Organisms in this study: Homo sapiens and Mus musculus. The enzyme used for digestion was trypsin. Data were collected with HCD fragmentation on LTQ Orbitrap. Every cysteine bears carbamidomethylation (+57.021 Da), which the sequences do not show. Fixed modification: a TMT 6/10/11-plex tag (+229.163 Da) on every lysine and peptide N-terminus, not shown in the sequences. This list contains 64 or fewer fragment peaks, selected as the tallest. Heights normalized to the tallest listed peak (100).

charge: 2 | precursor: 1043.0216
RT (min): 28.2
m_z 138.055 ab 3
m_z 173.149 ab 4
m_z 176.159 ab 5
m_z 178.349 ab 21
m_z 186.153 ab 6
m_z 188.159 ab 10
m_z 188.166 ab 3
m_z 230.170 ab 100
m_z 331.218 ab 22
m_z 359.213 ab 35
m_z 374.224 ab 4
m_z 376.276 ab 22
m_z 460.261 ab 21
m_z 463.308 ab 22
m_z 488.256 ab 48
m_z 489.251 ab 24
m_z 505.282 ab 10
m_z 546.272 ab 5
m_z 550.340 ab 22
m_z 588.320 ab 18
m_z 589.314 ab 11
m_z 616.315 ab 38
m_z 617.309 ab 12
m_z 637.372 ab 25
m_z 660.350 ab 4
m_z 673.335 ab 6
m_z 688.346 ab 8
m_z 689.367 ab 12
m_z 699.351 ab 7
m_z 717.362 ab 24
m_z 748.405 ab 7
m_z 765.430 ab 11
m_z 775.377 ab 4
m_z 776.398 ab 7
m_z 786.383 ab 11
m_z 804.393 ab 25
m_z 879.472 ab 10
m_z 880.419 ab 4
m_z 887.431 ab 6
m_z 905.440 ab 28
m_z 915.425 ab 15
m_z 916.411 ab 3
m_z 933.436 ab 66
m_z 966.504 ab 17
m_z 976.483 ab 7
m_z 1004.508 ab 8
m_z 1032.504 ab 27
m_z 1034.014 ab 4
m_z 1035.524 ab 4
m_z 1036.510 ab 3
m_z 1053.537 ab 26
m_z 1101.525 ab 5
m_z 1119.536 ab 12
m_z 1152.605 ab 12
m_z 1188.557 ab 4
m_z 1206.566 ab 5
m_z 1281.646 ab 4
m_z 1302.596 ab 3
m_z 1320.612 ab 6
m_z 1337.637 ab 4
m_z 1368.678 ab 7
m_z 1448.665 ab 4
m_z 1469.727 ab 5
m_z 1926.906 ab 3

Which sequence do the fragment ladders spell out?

The neutral mass of the precursor (m/z 1043.0216, 2+) is 2084.029 Da.

For the y series, read from the C-terminus and start from water plus a proton (19.018):
y1 376.276: +357.258 = K(+229.16)
y2 463.308: +87.032 = S
y3 550.340: +87.032 = S
y4 637.372: +87.032 = S
y5 765.430: +128.058 = Q
y6 879.472: +114.042 = N
y7 966.504: +87.032 = S
y8 1053.537: +87.033 = S
y9 1152.605: +99.068 = V
y10 1281.646: +129.041 = E
y11 1368.678: +87.032 = S
y12 1469.727: +101.049 = T
The whole peptide (MH+) lies 615.31 above the last y ion, matching unidentified residues

From a start of one proton (1.007), the b ions read from the N-terminal end:
b1 359.213: +358.206 = E with the terminal +229.16
b2 488.256: +129.043 = E
b3 616.315: +128.059 = Q
b4 717.362: +101.047 = T
b5 804.393: +87.031 = S
b6 933.436: +129.043 = E
b7 1032.504: +99.068 = V
b8 1119.536: +87.032 = S
b9 1206.566: +87.030 = S
b10 1320.612: +114.046 = N
b11 1448.665: +128.053 = Q

The peptide that matches is EEQTSEVSSNQSSSK, with a calculated mass of 2084.028 Da.

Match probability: 99%
Interpreted peaks:
ion	m/z
intact tag	230.170
a1	331.218
b1	359.213
y1	376.276
a2	460.261
y2	463.308
b2	488.256
y3	550.340
a3	588.320
b3	616.315
y4	637.372
a4	689.367
b4-H2O	699.351
b4	717.362
y5-NH3	748.405
y5	765.430
a5	776.398
b5-H2O	786.383
b5	804.393
y6	879.472
a6	905.440
b6-H2O	915.425
b6-NH3	916.411
b6	933.436
y7	966.504
a7	1004.508
b7	1032.504
precursor-H2O 2+	1034.014
y8-H2O	1035.524
y8-NH3	1036.510
y8	1053.537
b8-H2O	1101.525
b8	1119.536
y9	1152.605
b9-H2O	1188.557
b9	1206.566
y10	1281.646
b10-H2O	1302.596
b10	1320.612
y11	1368.678
b11	1448.665
y12	1469.727